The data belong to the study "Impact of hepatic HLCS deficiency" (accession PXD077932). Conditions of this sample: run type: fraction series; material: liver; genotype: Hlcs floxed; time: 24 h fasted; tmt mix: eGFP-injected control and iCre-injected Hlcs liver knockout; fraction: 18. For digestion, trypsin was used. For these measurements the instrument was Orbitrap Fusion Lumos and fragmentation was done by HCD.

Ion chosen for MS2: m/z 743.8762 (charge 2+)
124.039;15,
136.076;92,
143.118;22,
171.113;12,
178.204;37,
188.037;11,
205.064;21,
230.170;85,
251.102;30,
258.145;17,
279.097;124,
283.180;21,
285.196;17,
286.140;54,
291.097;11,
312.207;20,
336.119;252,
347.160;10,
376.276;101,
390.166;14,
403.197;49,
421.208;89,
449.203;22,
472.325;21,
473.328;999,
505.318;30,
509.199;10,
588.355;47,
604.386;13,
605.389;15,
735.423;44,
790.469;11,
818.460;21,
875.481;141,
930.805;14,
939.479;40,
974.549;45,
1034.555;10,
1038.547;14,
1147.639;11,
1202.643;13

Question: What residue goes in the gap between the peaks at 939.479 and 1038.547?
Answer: Measured gap 99.068 versus residue mass 99.068: a match to valine (V).

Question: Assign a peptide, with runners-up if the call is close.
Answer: YDGLVGM[Oxidation]FDPK[TMT6plex] (confidence 0.99)

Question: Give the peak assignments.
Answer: Y immonium at 136.076, int(GL-CO) at 143.118, int(GL) at 171.113, int(GM[Oxidation]) at 205.064, cleaved tag at 230.170, a2 at 251.102, b2 at 279.097, int(DGL) at 286.140, b3 at 336.119, y1 at 376.276, a4 at 421.208, b4 at 449.203, y2 at 473.328, y3 at 588.355, y4 at 735.423, y5-CH4SO at 818.460, y6-CH4SO at 875.481, y6 at 939.479, y7-CH4SO at 974.549, y7 at 1038.547

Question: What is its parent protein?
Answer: Histidine--tRNA ligase, cytoplasmic (Hars1, Q61035), residues 363 to 373.